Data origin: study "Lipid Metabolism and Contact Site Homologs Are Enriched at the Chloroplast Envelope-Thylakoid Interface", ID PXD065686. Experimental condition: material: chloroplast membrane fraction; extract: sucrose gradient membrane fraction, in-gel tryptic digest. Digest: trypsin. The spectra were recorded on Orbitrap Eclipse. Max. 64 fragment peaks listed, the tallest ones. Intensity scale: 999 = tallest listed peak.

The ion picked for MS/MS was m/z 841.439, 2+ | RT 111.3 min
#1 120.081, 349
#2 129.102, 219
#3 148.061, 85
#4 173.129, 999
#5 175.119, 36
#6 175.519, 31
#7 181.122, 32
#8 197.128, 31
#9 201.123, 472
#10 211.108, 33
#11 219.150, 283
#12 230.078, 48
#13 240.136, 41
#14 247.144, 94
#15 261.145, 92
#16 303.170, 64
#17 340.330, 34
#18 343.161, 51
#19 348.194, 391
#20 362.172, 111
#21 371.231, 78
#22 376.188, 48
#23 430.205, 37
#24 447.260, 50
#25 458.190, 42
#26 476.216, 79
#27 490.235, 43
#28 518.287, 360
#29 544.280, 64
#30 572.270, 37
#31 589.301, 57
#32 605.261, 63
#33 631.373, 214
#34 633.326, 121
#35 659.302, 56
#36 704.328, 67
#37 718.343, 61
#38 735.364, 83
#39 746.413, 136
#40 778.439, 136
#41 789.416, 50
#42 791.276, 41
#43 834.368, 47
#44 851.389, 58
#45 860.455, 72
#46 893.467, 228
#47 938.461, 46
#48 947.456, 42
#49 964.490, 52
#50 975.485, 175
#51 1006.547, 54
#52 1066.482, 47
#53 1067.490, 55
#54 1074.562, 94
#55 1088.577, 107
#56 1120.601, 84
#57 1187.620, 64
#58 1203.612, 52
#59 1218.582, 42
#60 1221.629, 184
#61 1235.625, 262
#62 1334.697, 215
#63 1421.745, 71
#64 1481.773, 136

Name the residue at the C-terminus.
Residue: glutamate (E).

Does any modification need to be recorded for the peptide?
Modifications to report: none.

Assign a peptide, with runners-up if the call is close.
1. TVFVDNIDFLKELE - 99%

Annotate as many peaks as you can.
120.08 = F immonium, 148.06 = y1, 173.13 = a2, 201.12 = b2, 219.15 = VF-CO internal, 230.08 = DN internal, 247.14 = VF internal, 261.15 = y2, 343.16 = DNI internal, 348.19 = b3, 362.17 = FVD internal, 371.23 = LKE internal, 376.19 = IDF internal, 447.26 = b4, 458.19 = DNID internal, 476.22 = FVDN internal, 490.24 = NIDF internal, 518.29 = y4, 544.28 = b5-H2O, 631.37 = y5, 659.30 = b6-NH3, 778.44 = y6, 789.42 = b7, 893.47 = y7, 1006.55 = y8, 1120.60 = y9, 1218.58 = y10-NH3, 1235.63 = y10, 1334.70 = y11, 1421.75 = b12, 1481.77 = y12

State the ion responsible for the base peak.
At m/z 173.129 the ion is a2, which denotes the first 2 residues (TV), charge 1+, minus CO.

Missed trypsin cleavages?
1 (after K11).

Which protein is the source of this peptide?
Lactoylglutathione lyase (KIW84_070442, A0A9D4VGR2, Pisum sativum), residues 327 to 340.